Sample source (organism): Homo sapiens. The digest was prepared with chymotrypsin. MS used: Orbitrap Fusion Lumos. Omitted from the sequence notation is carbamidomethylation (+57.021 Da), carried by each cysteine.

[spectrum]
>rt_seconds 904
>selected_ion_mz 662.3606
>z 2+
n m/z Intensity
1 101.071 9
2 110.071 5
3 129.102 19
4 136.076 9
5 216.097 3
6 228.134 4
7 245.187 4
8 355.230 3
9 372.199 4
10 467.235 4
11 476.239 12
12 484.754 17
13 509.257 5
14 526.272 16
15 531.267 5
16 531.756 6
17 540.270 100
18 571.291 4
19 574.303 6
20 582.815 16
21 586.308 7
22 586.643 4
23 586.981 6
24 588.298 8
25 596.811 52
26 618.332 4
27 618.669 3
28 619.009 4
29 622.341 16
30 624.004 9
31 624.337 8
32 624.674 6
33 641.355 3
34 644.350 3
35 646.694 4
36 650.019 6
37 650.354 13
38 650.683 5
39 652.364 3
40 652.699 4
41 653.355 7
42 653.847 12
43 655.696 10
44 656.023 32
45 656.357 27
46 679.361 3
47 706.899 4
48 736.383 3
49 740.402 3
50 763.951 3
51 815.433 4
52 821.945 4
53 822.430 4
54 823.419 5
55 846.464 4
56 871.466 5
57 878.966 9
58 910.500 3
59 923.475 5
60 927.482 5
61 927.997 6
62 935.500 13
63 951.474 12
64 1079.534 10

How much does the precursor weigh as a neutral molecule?
It comes to 1322.707 Da, via (m/z − 1.00728) × 2.

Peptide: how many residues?
Number of residues: 12.

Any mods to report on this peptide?
Modifications to report: none.

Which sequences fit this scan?
1) SQRHLGGSQQLL, 99%

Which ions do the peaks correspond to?
b10^2: 540.270
b11^2: 596.811
b5: 622.341
y9-17: 935.500
prec-17^2: 653.847
b9: 951.474
b9^2: 476.239
b10: 1079.534
immonium Q: 101.071
b11-17^2: 588.298
prec-18^2: 653.355
b10-17^2: 531.756
b8: 823.419
immonium H: 110.071
b4: 509.257
a9: 923.475
b10-18^2: 531.267
b9-18^2: 467.235
y2: 245.187
b3: 372.199
internal LGG: 228.134
b2: 216.097
b7: 736.383
b6: 679.361

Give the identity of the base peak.
The m/z 540.270 peak is b10^2, meaning the first 10 residues (SQRHLGGSQQ), charge 2+.